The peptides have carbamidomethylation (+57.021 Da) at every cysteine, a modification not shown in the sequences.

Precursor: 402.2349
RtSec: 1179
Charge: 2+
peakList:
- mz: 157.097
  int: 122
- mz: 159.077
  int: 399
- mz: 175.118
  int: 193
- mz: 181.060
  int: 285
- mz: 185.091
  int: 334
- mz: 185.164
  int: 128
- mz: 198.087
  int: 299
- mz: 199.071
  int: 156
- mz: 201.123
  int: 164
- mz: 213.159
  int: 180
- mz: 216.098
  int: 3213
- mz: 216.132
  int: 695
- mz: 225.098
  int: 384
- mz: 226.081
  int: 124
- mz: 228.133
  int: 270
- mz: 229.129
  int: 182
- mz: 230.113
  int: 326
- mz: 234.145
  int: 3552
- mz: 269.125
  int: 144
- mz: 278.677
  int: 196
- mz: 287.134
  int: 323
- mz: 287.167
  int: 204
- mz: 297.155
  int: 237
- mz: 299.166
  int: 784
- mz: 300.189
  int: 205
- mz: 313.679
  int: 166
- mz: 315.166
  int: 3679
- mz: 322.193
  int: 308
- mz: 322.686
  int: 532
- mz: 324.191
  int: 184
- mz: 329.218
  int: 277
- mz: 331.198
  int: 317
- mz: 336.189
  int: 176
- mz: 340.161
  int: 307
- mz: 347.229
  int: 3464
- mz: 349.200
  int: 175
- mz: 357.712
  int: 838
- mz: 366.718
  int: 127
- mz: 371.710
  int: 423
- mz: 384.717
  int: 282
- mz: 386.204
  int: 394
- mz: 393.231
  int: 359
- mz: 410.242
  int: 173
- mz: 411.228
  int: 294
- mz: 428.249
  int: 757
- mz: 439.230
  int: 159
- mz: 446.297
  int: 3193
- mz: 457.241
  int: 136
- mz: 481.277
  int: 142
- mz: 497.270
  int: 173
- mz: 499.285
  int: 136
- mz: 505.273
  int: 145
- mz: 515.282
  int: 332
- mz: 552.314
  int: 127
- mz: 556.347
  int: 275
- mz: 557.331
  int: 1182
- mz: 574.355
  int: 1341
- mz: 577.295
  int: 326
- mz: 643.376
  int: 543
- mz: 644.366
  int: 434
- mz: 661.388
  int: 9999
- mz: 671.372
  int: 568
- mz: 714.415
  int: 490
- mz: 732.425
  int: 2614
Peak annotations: 159.077 int(AS), 185.164 int(VL-CO), 198.087 int(SQ-H2O), 201.123 int(LS), 213.159 int(VL), 216.098 int(SQ), 216.132 y2-H2O, 228.133 int(QV), 230.113 b3, 234.145 y2, 269.125 int(ASQ-H2O), 278.677 y5-H2O²⁺, 287.134 int(ASQ), 297.155 int(SQV-H2O), 315.166 int(SQV), 322.193 y6-H2O²⁺, 322.686 y6-NH3²⁺, 329.218 y3-H2O, 331.198 y6²⁺, 340.161 b4-H2O, 347.229 y3, 357.712 y7-H2O²⁺, 366.718 y7²⁺, 386.204 int(ASQV), 393.231 prec-H2O²⁺, 428.249 int(SQVL), 439.230 b5-H2O, 446.297 y4, 457.241 b5, 552.314 b6-H2O, 556.347 y5-H2O, 557.331 y5-NH3, 574.355 y5, 643.376 y6-H2O, 644.366 y6-NH3, 661.388 y6, 714.415 y7-H2O, 732.425 y7
Proposed sequence: AASQVLSK - 99%
Chemical formula: C34H62N10O12 | Calculated mass: 802.4549 Da | Precursor mass error: +0.5 ppm | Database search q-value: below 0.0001 | From protein: DUF302 domain-containing protein (aq_598, O66857) | Protein positions: 63-70 | Neutral mass: 802.455 Da

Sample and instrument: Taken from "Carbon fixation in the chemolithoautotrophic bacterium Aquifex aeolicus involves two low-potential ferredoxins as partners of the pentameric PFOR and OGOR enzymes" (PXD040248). Sample organism: Aquifex aeolicus. Digestion protease: trypsin. These are HCD spectra acquired on Q Exactive.